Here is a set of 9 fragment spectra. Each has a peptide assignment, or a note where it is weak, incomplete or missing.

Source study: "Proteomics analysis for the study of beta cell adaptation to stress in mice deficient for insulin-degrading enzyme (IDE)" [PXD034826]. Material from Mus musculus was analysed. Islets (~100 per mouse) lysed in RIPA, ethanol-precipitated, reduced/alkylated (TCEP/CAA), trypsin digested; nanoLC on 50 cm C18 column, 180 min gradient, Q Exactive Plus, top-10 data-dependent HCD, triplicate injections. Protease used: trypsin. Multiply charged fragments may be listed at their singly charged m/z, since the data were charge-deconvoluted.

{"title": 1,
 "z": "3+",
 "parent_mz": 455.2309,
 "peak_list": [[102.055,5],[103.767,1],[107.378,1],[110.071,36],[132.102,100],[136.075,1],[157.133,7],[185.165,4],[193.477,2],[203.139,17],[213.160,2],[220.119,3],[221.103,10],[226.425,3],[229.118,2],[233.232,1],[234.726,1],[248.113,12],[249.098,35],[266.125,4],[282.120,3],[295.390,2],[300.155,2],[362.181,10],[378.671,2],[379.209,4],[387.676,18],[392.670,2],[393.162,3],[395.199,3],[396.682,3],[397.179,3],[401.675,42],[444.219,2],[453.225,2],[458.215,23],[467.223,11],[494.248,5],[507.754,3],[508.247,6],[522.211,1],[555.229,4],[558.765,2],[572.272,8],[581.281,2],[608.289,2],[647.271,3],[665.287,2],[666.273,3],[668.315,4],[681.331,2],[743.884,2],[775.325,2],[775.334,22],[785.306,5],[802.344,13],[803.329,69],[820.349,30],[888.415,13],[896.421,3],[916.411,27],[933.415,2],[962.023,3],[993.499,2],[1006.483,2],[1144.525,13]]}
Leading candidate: no peptide assigned

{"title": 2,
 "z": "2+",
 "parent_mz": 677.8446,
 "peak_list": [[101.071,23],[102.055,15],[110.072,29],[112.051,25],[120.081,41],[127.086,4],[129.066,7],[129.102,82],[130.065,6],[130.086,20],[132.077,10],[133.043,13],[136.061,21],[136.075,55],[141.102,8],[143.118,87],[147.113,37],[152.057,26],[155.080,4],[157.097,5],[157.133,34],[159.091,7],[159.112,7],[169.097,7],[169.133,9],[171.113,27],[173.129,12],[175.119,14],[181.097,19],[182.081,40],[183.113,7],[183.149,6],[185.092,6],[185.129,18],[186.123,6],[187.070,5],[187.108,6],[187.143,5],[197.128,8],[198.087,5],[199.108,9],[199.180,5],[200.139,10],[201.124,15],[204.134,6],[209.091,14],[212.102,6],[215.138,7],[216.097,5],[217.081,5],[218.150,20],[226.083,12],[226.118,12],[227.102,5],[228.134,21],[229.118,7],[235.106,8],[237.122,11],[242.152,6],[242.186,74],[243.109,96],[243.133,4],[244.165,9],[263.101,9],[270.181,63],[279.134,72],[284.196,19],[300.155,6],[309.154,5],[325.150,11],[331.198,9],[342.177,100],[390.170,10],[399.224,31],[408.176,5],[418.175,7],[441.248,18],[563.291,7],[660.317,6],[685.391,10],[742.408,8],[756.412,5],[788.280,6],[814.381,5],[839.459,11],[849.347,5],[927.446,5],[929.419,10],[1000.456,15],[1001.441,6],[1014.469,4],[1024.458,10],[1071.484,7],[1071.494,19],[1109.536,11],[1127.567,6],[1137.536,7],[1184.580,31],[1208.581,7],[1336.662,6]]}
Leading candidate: GILAADESTGSIAK + a sodium ion in place of a proton (+21.982 Da) (site open)
Confidence in the match: probable, 90%
What each peak is:
129.102 y1-H2O
130.086 y1-NH3
143.118 a2
147.113 y1
171.113 b2
200.139 y2-H2O
201.124 y2-NH3
218.150 y2
284.196 b3
814.381 y8
929.419 y9
1000.456 y10
1024.458 b11
1071.494 y11
1137.536 b12
1184.580 y12
1208.581 b13

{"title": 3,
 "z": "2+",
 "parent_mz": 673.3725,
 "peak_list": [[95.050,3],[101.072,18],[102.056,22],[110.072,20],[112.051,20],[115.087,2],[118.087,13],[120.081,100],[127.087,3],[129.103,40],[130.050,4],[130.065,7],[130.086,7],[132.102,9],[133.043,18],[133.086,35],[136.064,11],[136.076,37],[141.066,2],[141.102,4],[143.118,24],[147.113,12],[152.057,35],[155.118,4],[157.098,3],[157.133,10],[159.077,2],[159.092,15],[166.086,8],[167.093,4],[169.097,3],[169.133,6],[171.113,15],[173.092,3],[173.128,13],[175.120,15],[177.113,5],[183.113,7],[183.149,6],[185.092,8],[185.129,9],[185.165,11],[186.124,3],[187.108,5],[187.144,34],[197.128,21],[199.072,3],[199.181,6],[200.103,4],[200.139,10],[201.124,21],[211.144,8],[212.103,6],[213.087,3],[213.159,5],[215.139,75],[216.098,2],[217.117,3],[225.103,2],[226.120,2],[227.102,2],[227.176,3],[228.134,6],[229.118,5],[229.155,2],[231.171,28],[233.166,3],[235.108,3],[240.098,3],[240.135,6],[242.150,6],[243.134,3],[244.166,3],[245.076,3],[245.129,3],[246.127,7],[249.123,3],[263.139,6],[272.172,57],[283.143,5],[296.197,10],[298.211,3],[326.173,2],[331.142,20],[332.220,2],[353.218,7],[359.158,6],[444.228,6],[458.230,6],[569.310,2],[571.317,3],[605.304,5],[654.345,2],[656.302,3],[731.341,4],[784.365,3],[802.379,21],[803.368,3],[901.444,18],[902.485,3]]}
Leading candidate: VAC[+57.0215]ITEQVLTLV
Confidence in the match: probable, 90%
What each peak is:
101.072 imm Q
102.056 imm E
118.087 y1
133.043 imm C(cam)
143.118 a2
171.113 b2
213.159 y2-H2O
231.171 y2
331.142 b3
332.220 y3
444.228 b4
656.302 b6-H2O
784.365 b7-H2O
802.379 b7
901.444 b8

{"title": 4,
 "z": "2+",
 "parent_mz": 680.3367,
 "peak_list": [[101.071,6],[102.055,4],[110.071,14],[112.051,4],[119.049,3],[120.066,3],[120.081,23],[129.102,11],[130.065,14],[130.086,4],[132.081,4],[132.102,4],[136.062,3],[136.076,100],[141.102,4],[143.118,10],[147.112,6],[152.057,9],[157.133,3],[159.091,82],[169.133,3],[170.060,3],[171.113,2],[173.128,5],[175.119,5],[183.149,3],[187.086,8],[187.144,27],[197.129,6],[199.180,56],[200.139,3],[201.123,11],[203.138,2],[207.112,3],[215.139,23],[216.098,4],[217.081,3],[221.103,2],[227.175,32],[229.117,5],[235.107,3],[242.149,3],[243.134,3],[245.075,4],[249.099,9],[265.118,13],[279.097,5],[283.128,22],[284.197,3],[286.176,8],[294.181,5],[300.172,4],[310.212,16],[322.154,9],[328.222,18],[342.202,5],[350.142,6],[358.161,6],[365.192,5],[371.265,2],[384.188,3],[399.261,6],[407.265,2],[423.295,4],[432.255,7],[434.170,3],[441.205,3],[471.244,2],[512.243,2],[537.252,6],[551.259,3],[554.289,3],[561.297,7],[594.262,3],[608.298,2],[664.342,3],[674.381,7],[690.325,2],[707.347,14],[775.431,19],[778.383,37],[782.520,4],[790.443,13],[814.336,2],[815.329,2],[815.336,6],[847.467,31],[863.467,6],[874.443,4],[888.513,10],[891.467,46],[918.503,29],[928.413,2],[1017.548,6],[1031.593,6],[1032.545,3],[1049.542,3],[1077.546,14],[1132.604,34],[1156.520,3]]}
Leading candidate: NLHGDGIALWYT
Confidence in the match: secure, 98%
What each peak is:
102.055 y1-H2O
110.071 imm H
120.066 y1
136.076 imm Y
159.091 imm W
200.139 a2
242.149 int GIA
265.118 y2-H2O
283.128 y2
365.192 b3
594.262 b6
690.325 b7-NH3
707.347 b7
778.383 b8
863.467 a9
874.443 b9-NH3
891.467 b9
1077.546 b10

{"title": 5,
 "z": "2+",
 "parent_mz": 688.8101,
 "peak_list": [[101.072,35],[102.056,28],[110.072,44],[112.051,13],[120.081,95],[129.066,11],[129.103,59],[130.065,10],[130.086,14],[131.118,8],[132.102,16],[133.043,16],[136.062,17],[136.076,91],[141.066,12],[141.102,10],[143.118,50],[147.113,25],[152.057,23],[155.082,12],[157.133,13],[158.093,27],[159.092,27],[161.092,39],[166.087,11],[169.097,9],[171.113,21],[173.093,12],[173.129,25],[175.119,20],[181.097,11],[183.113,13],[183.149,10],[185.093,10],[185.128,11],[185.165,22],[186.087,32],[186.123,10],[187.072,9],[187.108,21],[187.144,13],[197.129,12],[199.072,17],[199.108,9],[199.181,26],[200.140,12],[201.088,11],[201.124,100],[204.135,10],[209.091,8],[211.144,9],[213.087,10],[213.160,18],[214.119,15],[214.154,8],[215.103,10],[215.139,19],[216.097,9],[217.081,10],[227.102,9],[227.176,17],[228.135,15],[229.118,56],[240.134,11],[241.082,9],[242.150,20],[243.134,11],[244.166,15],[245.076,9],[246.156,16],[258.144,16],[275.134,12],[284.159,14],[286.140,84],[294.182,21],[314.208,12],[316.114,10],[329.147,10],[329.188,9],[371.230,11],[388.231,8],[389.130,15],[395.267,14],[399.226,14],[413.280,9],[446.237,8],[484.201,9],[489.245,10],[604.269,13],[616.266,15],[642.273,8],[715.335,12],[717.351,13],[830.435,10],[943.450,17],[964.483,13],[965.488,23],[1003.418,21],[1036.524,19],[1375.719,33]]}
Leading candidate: DLGLSESGEDVNAA
Confidence in the match: favoured, 65%
What each peak is:
102.056 imm E
161.092 y2
201.124 a2
229.118 b2
258.144 a3
275.134 y3
286.140 b3
371.230 a4
399.226 b4
1003.418 b10

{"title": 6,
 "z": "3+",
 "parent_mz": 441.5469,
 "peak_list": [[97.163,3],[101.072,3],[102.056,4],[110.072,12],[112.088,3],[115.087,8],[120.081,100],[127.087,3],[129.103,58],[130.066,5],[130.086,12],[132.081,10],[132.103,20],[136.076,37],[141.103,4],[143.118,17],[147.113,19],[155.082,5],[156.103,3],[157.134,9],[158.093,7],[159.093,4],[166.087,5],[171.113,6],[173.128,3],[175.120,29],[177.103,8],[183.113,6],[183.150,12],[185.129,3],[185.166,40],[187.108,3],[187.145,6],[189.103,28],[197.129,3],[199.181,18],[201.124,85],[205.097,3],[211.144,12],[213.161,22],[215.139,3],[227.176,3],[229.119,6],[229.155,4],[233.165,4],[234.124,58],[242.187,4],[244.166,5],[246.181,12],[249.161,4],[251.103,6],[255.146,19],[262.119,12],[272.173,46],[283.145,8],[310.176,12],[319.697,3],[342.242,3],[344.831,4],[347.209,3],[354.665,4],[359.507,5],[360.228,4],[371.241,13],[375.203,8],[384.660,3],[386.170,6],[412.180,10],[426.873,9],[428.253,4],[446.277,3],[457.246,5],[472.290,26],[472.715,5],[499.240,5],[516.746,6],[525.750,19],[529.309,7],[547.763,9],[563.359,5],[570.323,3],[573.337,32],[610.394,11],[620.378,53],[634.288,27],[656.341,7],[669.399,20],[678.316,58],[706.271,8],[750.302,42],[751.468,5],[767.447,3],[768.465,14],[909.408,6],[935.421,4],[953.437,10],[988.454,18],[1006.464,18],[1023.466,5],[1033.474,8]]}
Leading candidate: DIPGLTDTTVPR + a calcium ion in place of two protons (+37.947 Da) (site open)
Confidence in the match: probable, 90%
What each peak is:
112.088 imm R-NH3
158.093 y1-NH3
175.120 y1
201.124 a2
229.119 b2
255.146 y2-NH3
272.173 y2
371.241 y3
472.290 y4
499.240 y9²⁺
547.763 y10²⁺
573.337 y5
750.302 b7

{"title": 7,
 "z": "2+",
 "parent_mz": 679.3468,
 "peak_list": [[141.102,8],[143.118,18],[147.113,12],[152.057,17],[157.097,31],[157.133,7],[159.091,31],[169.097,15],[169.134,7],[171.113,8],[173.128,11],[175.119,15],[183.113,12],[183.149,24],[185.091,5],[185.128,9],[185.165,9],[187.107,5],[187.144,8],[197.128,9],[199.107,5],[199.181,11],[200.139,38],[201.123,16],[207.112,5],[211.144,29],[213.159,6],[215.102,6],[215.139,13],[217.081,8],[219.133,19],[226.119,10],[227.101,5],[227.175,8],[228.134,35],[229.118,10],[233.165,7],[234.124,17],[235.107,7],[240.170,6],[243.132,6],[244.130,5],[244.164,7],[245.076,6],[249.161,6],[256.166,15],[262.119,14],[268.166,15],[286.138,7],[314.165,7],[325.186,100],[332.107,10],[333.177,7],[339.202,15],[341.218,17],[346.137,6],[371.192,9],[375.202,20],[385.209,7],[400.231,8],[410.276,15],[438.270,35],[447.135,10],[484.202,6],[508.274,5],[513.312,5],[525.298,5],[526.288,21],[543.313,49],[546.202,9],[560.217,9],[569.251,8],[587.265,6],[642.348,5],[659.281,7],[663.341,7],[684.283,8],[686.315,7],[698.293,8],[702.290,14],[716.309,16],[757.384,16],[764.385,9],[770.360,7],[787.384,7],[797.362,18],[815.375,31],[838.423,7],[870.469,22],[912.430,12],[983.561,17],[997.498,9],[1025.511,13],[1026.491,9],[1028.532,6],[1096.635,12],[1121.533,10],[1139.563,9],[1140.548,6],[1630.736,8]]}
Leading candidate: GVVDSEDLPLNIS
Confidence in the match: secure, 98%
What each peak is:
157.097 b2
201.123 y2-H2O
219.133 y2
256.166 b3
325.186 int PLN
332.107 int DSE
333.177 y3
341.218 int LNI
371.192 b4
438.270 int LPLN
447.135 int DSED
525.298 y5-H2O
526.288 y5-NH3
543.313 y5
569.251 b6-H2O
587.265 b6
684.283 b7-H2O
702.290 b7
787.384 a8
797.362 b8-H2O
815.375 b8
912.430 b9
1025.511 b10
1121.533 b11-H2O
1139.563 b11

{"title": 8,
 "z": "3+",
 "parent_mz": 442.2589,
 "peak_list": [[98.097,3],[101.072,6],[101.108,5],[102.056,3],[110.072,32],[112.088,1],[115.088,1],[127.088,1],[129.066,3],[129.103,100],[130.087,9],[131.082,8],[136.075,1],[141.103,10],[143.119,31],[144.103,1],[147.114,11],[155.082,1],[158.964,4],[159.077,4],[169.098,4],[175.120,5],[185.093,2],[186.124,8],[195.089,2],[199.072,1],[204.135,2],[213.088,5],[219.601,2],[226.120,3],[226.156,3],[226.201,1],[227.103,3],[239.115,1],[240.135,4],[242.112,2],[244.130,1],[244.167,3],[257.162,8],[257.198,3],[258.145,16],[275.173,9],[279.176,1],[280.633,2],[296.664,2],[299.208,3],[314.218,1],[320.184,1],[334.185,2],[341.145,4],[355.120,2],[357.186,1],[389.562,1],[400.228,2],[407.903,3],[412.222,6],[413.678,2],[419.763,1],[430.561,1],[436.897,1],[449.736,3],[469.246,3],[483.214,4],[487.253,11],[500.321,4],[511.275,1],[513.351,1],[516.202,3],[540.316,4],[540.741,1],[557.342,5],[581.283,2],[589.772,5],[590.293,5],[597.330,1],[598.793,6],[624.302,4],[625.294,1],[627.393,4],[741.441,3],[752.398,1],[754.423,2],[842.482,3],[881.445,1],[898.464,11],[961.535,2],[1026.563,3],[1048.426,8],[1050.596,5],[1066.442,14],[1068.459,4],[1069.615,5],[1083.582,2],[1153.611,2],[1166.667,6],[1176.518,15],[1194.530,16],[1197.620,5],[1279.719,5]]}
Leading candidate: [+57.0215]-IKKPEGKPDQK
Confidence in the match: uncertain, 40%
Also possible: IK[+57.0215]KPEGKPDQK - outside chance, 15%
What each peak is, taking the likeliest candidate:
101.072 imm Q
101.108 imm K
102.056 imm E
129.103 y1-H2O
130.087 y1-NH3
141.103 b2-H2O²⁺
143.119 a1
147.114 y1
244.130 y4²⁺
257.162 y2-H2O
258.145 y2-NH3
275.173 y2
299.208 b2
341.145 int PDQ
412.222 int KPEG
419.763 b7²⁺
449.736 y8²⁺
469.246 y4-H2O
487.253 y4
624.302 int PEGKPD
881.445 y8-NH3
898.464 y8
1026.563 y9
1050.596 b9

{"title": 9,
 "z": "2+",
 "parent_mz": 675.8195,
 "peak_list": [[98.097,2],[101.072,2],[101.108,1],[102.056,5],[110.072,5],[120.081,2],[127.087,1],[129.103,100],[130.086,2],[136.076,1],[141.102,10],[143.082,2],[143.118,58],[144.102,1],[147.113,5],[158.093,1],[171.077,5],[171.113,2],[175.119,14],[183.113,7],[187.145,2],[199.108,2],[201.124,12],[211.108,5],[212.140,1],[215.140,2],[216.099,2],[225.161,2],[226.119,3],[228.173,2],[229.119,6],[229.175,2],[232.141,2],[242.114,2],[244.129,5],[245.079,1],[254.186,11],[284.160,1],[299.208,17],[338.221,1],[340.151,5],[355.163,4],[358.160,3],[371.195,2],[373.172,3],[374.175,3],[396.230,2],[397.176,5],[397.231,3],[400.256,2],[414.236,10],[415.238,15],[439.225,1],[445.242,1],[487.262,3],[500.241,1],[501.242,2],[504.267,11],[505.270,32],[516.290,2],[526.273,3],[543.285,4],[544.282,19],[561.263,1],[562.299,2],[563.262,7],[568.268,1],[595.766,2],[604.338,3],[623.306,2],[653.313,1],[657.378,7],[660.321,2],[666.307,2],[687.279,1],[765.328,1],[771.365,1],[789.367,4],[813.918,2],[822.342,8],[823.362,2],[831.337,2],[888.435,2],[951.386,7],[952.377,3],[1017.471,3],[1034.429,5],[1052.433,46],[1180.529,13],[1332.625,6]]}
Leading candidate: [+57.0215]-LKTEGSDLC[+57.0215]DR
Confidence in the match: favoured, 65%
What each peak is:
101.108 imm K
102.056 imm E
143.118 a1
158.093 y1-NH3
171.113 b1
175.119 y1
299.208 b2
373.172 int GSDL
400.256 b3
563.262 y4
765.328 y6
822.342 y7
951.386 y8
1034.429 y9-H2O
1052.433 y9
1180.529 y10